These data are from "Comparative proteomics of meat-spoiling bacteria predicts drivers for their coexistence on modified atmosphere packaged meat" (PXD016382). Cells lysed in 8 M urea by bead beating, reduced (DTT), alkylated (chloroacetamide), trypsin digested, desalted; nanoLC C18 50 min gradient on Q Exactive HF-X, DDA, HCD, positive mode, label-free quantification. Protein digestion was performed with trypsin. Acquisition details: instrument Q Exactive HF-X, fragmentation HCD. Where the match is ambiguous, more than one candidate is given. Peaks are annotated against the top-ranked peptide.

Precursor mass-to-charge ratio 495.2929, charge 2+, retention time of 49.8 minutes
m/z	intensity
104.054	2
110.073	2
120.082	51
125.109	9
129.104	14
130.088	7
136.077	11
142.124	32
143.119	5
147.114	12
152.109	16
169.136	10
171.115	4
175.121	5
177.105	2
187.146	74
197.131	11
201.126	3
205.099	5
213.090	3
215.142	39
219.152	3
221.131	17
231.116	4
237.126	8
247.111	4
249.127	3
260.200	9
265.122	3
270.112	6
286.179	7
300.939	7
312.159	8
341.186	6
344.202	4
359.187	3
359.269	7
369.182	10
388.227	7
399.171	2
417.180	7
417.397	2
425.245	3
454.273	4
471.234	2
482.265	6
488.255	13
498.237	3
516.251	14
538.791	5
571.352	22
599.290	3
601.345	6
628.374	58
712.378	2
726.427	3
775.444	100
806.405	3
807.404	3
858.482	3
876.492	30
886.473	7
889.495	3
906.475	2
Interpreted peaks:
y7: 775.444
a2: 187.146
y6: 628.374
F immonium: 120.082
b2: 215.142
y8: 876.492
y5: 571.352
int(TF-CO): 221.131
y1-H2O: 129.104
y1: 147.114
b2-H2O: 197.131
int(GPDV): 369.182
y2: 260.200
int(PDV): 312.159
y3: 359.269
y7 2+: 388.227
int(FGPD): 417.180
y1-NH3: 130.088
y5 2+: 286.179
int(GPD): 270.112
int(FG): 205.099
b3-H2O: 344.202
int(TF-H2O): 231.116
int(TF): 249.127
int(PD): 213.090
y8-H2O: 858.482
int(PDVI): 425.245
b7-H2O: 712.378
int(FG-CO): 177.105
Best hit: LTFGPDVIK, high, 99%
Modified residues: none
Chemical formula: C47H76N10O13
Theoretical neutral mass: 988.5593 Da
Explained intensity: 71%
Cleavages seen: 7 of 8
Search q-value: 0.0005
Protein match: Dephospho-CoA kinase (coaE, A0AB35FXK6)
Stretches of unproven order: P5-D6